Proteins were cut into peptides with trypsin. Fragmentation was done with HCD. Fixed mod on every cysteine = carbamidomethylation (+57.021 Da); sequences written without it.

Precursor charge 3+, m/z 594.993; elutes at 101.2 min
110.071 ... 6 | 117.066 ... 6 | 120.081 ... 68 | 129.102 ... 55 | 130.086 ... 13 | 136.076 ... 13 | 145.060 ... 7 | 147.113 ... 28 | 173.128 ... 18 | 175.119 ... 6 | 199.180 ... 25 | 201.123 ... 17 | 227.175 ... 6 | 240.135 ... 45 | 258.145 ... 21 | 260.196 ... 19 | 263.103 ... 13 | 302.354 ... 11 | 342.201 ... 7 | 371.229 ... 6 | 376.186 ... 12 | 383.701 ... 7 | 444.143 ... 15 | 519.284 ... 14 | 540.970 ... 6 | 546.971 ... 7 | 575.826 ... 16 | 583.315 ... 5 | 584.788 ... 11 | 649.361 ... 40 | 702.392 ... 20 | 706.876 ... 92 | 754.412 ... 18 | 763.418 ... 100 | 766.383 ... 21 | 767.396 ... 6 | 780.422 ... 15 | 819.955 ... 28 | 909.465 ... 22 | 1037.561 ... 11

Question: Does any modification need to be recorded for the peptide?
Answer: No modifications to list.

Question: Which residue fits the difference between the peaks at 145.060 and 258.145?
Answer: A difference of 113.085 is observed; it matches leucine or isoleucine (L/I), residue mass 113.084.

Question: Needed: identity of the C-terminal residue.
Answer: Lysine (K)

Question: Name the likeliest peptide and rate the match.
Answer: GSLLDFLKEGDGKYLK
Match confidence: 99%

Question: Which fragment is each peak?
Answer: 147.113 = y1, 260.196 = y2, 780.422 = y7, 909.465 = y8, 1037.561 = y9, 519.284 = y9^2, 575.826 = y10^2, 649.361 = y11^2, 706.876 = y12^2, 763.418 = y13^2, 819.955 = y14^2, 546.971 = y14^3, 145.060 = b2, 258.145 = b3, 371.229 = b4, 129.102 = y1-H2O, 130.086 = y1-NH3, 754.412 = y13-H2O^2, 240.135 = b3-H2O, 117.066 = a2, 173.128 = int(SL-CO), 199.180 = int(LL-CO), 201.123 = int(SL), 227.175 = int(LL), 263.103 = int(DF), 342.201 = int(LLD), 376.186 = int(LDF), 120.081 = immonium F, 136.076 = immonium Y